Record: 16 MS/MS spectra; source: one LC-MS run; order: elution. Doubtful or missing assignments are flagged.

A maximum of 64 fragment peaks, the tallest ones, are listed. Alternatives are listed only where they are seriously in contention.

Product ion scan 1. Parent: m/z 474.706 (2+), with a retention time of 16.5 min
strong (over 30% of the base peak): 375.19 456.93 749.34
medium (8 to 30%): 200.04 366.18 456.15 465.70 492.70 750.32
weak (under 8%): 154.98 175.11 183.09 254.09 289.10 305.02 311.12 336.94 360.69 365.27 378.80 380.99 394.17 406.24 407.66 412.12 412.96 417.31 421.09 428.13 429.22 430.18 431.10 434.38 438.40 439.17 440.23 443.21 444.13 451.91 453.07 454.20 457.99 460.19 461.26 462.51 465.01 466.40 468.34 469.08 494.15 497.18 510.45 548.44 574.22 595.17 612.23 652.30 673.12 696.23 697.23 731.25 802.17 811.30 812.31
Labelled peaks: y3 at 439.17; y6 at 811.30; y6^2 at 406.24; b6 at 802.17; prec-18^2 at 465.70; y6 iso1 at 812.31
Top candidate: HNEEYEK
Certainty: strong
Next best: nothing close
Mods: none
Explained intensity: 11%
Observed mass: 947.397 Da

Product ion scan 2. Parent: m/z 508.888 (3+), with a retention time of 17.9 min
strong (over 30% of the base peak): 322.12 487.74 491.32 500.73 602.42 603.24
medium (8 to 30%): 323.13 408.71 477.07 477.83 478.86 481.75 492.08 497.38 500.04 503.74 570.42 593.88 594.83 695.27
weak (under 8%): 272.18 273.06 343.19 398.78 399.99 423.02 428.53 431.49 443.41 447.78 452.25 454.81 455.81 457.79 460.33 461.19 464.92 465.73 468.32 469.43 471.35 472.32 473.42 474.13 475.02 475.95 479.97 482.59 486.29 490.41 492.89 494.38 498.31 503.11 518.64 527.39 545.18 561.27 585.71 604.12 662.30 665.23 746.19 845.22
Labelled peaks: y2 at 322.12; y5 at 665.23; y8^2 at 477.83; b4 at 500.04; b9^2 at 487.74; b11^2 at 602.42
Top candidate: HSM[+15.9949]KASSDNNDFR
Certainty: moderate
Next best: nothing close
Observed mass: 1523.642 Da

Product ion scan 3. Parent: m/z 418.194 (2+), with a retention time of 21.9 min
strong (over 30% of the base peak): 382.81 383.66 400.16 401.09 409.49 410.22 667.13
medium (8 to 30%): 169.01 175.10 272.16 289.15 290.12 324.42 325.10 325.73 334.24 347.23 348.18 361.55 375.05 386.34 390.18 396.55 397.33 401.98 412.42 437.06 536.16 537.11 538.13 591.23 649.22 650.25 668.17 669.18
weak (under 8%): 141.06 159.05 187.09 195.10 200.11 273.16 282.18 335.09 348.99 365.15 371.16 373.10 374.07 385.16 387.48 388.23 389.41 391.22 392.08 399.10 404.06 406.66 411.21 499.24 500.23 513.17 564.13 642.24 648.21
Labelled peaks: y1 at 175.10; y3 at 437.06; y4 at 536.16; y5 at 667.13; y5^2 at 334.24; y6^2 at 382.81; b2 at 169.01; b4 at 399.10; y5-18 at 649.22; b3-18 at 282.18; a2 at 141.06; a3 at 272.16; prec-18^2 at 409.49; y5-18 iso1 at 650.25; y5 iso1 at 668.17
Top candidate: APMVM[+15.9949]DR
Certainty: very strong
Next best: nothing close
Mods: oxidation on M5
Explained intensity: 37%
Observed mass: 834.373 Da

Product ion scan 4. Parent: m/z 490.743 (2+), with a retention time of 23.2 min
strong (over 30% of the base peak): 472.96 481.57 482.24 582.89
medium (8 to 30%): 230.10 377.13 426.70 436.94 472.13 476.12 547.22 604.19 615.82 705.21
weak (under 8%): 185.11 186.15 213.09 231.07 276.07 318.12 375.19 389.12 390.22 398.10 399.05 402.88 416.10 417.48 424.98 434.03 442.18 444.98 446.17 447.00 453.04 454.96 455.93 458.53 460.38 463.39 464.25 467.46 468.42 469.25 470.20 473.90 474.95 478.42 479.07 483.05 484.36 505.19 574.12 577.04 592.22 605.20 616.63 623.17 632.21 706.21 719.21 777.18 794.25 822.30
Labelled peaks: y3 at 318.12; y4 at 389.12; y5 at 476.12; y6 at 547.22; y7 at 604.19; y8 at 705.21; y9^2 at 426.70; b3 at 276.07; b4 at 377.13; b5 at 434.03; b6 at 505.19; b7 at 592.22; b9 at 777.18; b5-18 at 416.10; b7-18 at 574.12; prec-18^2 at 481.57; y7 iso1 at 605.20; y8 iso1 at 706.21
Top candidate: GAFTGASANGK
Certainty: very strong
Next best: nothing close
Mods: none
Explained intensity: 39%
Observed mass: 979.471 Da

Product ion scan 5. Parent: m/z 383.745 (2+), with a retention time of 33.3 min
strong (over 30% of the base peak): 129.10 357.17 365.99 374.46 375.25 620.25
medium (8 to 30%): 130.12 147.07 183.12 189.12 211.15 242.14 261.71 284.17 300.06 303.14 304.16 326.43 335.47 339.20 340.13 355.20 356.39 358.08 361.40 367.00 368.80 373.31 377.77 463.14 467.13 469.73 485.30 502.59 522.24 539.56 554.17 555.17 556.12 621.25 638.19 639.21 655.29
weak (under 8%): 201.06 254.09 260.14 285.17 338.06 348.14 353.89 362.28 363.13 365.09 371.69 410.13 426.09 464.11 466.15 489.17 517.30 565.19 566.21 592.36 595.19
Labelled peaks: y1 at 147.07; y2 at 260.14; y3 at 357.17; y4 at 485.30; y6 at 655.29; b4 at 410.13; b6 at 620.25; y1-18 at 129.10; y2-18 at 242.14; y3-18 at 339.20; y3-17 at 340.13; b5-18 at 489.17; a3 at 254.09; a6 at 592.36; prec-18^2 at 374.46; y3 iso1 at 358.08; b6 iso1 at 621.25
Top candidate: [-17.0265]-QGIKPLK
Certainty: very strong
Next best: nothing close
Mods: cyclisation to pyroglutamate on the N-terminus
Explained intensity: 41%
Observed mass: 765.475 Da

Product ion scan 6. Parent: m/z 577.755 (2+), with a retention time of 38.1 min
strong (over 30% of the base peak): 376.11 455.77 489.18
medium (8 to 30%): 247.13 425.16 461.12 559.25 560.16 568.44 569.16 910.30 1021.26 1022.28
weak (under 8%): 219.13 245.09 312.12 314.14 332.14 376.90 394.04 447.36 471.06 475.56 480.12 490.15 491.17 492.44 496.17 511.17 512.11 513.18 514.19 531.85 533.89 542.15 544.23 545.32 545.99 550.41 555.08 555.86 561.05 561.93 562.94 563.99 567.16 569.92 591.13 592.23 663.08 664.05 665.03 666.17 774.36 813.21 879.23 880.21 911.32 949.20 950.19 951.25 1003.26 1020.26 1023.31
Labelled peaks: y4 at 480.12; y5 at 567.16; y6 at 666.17; y8 at 910.30; y8^2 at 455.77; b2 at 245.09; b4 at 489.18; b8 at 951.25; y9-18 at 1021.26; y9-17 at 1022.28; b4-18 at 471.06; a3 at 314.14; a4 at 461.12; a5 at 560.16; prec-18^2 at 568.44; b4 iso1 at 490.15; y8 iso1 at 911.32; y9-17 iso1 at 1023.31
Top candidate: DEPFVSM[+15.9949]EGK
Certainty: very strong
Next best: nothing close
Mods: oxidation on M7
Explained intensity: 60%
Observed mass: 1153.495 Da

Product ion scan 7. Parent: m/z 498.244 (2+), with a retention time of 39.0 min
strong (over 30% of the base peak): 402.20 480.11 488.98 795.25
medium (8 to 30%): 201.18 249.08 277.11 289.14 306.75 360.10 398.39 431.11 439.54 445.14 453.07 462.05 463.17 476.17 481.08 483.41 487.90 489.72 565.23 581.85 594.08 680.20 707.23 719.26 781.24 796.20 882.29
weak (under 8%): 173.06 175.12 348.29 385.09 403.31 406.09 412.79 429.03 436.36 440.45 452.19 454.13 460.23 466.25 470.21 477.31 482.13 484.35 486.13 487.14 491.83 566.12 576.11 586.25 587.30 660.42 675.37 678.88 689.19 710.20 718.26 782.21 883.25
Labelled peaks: y1 at 175.12; y3 at 289.14; y4 at 402.20; y5 at 565.23; y6 at 680.20; y7 at 795.25; y7^2 at 398.39; y8 at 882.29; b2 at 201.18; b4 at 431.11; b5 at 594.08; b6 at 707.23; y4-17 at 385.09; b5-18 at 576.11; b6-18 at 689.19; a2 at 173.06; prec-18^2 at 488.98; y4 iso1 at 403.31; y7 iso1 at 796.20; y8 iso1 at 883.25
Top candidate: LSDDYIGGR
Certainty: very strong
Next best: nothing close
Mods: none
Explained intensity: 44%
Observed mass: 994.473 Da

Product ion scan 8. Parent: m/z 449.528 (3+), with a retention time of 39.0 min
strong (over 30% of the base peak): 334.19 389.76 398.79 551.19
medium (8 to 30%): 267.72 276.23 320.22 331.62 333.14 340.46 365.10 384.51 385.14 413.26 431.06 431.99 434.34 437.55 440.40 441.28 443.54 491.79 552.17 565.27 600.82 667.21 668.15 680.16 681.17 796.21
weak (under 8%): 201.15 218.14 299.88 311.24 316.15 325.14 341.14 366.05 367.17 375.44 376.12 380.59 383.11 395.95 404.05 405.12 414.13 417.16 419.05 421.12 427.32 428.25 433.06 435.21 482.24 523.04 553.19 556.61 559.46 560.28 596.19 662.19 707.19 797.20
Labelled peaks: y2 at 218.14; y3 at 365.10; y4 at 551.19; y4^2 at 276.23; y5 at 680.16; y5^2 at 340.46; y6^2 at 376.12; b5 at 596.19; b6 at 667.21; b6^2 at 334.19; b7 at 796.21; b7^2 at 398.79; b8^2 at 491.79; b9^2 at 565.27; b10^2 at 600.82; y5-18^2 at 331.62; b7-18^2 at 389.76; prec-18^3 at 443.54; y4 iso1 at 552.17; b6 iso1 at 668.15; y5 iso1 at 681.17; b7 iso1 at 797.20
Top candidate: DLHDDAEWM[+15.9949]AK
Certainty: very strong
Next best: nothing close
Mods: oxidation on M9
Explained intensity: 63%
Observed mass: 1345.562 Da

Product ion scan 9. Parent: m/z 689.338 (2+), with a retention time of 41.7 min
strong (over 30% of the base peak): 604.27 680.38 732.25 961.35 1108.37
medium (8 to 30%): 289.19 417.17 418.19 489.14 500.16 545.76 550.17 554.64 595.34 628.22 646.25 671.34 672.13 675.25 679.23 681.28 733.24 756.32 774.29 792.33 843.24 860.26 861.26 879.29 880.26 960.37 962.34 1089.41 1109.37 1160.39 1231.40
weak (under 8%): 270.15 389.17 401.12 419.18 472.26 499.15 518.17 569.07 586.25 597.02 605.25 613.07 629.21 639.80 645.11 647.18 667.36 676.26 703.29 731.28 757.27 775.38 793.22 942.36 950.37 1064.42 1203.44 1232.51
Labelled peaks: y4 at 550.17; y5 at 679.23; y6 at 792.33; y7 at 879.29; y8 at 950.37; y9 at 1064.42; b5 at 499.15; b6 at 586.25; b11 at 1203.44; y6-18 at 774.29; a7 at 671.34; prec-18^2 at 680.38; y6 iso1 at 793.22; y7 iso1 at 880.26
Top candidate: LAENASLEEM[+15.9949]VR
Certainty: very strong
Next best: nothing close
Mods: oxidation on M10
Explained intensity: 23%
Observed mass: 1376.661 Da

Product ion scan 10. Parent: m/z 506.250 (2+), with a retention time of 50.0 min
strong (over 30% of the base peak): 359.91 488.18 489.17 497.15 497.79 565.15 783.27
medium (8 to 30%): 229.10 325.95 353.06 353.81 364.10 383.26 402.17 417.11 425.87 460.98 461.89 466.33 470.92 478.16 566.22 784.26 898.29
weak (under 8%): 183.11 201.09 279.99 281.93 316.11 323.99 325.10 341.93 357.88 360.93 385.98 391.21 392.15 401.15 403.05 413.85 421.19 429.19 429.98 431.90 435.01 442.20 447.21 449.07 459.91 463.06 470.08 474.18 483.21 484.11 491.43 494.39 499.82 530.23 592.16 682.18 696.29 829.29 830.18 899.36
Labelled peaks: y3 at 402.17; y4 at 565.15; y5 at 696.29; y6 at 783.27; y7 at 898.29; b2 at 229.10; b3 at 316.11; b4 at 447.21; y6-18^2 at 383.26; b5-18 at 592.16; a2 at 201.09; prec-18^2 at 497.15; y4 iso1 at 566.22; y6 iso1 at 784.26; y7 iso1 at 899.36
Top candidate: IDSMYNLR
Certainty: very strong
Next best: nothing close
Mods: none
Explained intensity: 36%
Observed mass: 1010.485 Da

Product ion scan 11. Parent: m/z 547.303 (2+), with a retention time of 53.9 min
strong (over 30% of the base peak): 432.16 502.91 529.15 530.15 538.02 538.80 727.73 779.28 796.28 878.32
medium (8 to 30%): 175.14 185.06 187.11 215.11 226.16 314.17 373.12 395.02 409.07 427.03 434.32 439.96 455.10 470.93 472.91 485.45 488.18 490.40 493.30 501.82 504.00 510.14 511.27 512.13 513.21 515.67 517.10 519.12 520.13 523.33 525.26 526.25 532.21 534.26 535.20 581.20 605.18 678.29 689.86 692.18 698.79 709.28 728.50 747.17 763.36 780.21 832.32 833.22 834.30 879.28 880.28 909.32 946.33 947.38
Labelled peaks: y1 at 175.14; y3 at 409.07; y4 at 510.14; y5 at 581.20; y6 at 709.28; y7 at 796.28; y8 at 909.32; b2 at 185.06; b5 at 513.21; b8 at 832.32; prec-18^2 at 538.02
Top candidate: LAISQATFSR
Certainty: very strong
Next best: nothing close
Mods: none
Explained intensity: 16%
Observed mass: 1092.591 Da

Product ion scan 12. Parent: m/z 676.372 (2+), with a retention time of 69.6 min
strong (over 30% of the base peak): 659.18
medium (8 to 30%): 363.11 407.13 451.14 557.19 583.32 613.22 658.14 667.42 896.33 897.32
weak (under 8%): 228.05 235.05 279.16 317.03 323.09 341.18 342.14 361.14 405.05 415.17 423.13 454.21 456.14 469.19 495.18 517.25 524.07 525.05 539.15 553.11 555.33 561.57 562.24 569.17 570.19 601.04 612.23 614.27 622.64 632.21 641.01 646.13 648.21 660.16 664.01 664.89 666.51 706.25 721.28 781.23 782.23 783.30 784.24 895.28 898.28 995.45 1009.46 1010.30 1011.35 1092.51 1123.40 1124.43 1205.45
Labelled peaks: y5 at 646.13; y6 at 783.30; y7 at 896.33; y8 at 995.45; y10^2 at 583.32; prec-18^2 at 667.42; y6 iso1 at 784.24
Top candidate: GEGLVLHEAWLK
Certainty: strong
Next best: nothing close
Mods: none
Explained intensity: 13%
Observed mass: 1350.729 Da

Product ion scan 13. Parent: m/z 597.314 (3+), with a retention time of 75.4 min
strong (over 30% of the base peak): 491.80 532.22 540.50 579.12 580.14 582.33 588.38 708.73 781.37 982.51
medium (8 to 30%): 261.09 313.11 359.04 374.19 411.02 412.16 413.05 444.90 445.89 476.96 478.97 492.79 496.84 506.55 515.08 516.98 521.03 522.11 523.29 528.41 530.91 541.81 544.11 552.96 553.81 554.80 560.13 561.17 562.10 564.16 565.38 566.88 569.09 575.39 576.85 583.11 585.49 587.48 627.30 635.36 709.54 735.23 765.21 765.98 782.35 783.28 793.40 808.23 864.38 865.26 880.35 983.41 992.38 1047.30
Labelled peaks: y6 at 735.23; y11^2 at 582.33; y14^2 at 708.73; b2 at 261.09; b3 at 374.19; b6 at 627.30; b12^2 at 564.16; b5 or b11^2 at 528.41
Top candidate: LFLPGVGTAQAAM[+15.9949]DQVR
Certainty: strong
Next best: nothing close
Mods: oxidation on M13
Explained intensity: 13%
Observed mass: 1788.920 Da

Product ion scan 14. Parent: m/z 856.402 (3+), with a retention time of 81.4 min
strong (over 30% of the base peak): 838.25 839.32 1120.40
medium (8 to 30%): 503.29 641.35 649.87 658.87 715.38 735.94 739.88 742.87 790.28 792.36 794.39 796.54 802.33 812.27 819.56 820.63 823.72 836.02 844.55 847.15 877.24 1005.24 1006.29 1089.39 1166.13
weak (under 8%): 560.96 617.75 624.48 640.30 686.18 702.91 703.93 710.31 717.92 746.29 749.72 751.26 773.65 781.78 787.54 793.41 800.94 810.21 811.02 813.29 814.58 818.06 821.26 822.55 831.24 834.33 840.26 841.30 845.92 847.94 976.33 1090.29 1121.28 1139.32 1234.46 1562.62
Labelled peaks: y8 at 1005.24; y8^2 at 503.29; y9 at 1120.40; y13^2 at 739.88; y14^2 at 796.54; y15^2 at 845.92; y21^2 at 1139.32; b9 at 877.24; b10 at 976.33; b11 at 1089.39; b13^2 at 624.48; b16 at 1562.62; b16^2 at 781.78; y22-18^2 at 1166.13; b14-18^2 at 658.87; b15-18^2 at 715.38; b17-18^2 at 821.26; y8 iso1 at 1006.29; b11 iso1 at 1090.29; y9 iso1 at 1121.28
Top candidate: AFASDNATVVIGTSLDPDM[+15.9949]NDELR
Certainty: strong
Next best: nothing close
Mods: oxidation on M19
Explained intensity: 31%
Observed mass: 2566.184 Da

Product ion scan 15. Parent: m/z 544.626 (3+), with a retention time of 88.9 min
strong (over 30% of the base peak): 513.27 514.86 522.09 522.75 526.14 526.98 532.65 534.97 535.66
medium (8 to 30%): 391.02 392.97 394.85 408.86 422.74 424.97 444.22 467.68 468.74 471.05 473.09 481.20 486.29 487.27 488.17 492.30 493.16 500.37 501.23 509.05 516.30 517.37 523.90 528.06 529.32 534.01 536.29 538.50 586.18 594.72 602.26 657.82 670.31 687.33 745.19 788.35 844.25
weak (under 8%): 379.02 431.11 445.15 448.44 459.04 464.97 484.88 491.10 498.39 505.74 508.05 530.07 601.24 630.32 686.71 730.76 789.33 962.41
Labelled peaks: y6 at 586.18; y7 at 687.33; y8 at 788.35; y8^2 at 394.85; b6 at 745.19; b7 at 844.25; b7^2 at 422.74; b8^2 at 473.09; b11^2 at 594.72; b13^2 at 686.71; b9-18^2 at 514.86; y4 or y9^2 at 444.22; y8 iso1 at 789.33
Top candidate: LWSDQDVTTAAALLK
Certainty: strong
Next best: nothing close
Mods: none
Explained intensity: 16%
Observed mass: 1630.856 Da

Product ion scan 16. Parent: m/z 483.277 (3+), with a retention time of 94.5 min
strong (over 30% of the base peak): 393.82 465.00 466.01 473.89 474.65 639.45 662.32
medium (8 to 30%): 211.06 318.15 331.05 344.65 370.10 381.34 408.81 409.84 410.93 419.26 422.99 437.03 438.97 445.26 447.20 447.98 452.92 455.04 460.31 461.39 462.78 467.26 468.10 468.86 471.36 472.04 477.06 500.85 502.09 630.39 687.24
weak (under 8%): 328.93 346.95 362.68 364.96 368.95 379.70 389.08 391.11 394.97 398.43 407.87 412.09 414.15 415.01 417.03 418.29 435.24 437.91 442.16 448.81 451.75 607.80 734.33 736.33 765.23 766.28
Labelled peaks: y4 at 460.31; y6 at 662.32; y7^2 at 381.34; y8^2 at 409.84; y9^2 at 445.26; y10^2 at 473.89; y13^2 at 639.45; b3 at 318.15; b4 at 389.08; b5 at 502.09; b7 at 630.39; b8 at 687.24; b9^2 at 393.82; b13^2 at 607.80
Top candidate: AVFALGAGVDSILSK
Certainty: very strong
Next best: nothing close
Mods: none
Explained intensity: 30%
Observed mass: 1446.809 Da

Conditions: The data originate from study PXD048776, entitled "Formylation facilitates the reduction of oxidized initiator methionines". Sample from Escherichia coli. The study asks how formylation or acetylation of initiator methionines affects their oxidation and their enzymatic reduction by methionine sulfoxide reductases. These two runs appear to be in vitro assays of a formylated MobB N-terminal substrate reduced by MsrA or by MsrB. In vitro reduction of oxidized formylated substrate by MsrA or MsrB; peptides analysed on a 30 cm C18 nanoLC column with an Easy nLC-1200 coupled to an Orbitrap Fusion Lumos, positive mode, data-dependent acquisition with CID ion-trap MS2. Sample conditions: method: C18 nanoLC, Orbitrap Fusion Lumos, positive mode, DDA CID. The protease here was trypsin. Method used for fragmentation: CID. Low-resolution MS/MS; allow 0.5 m/z on fragment masses.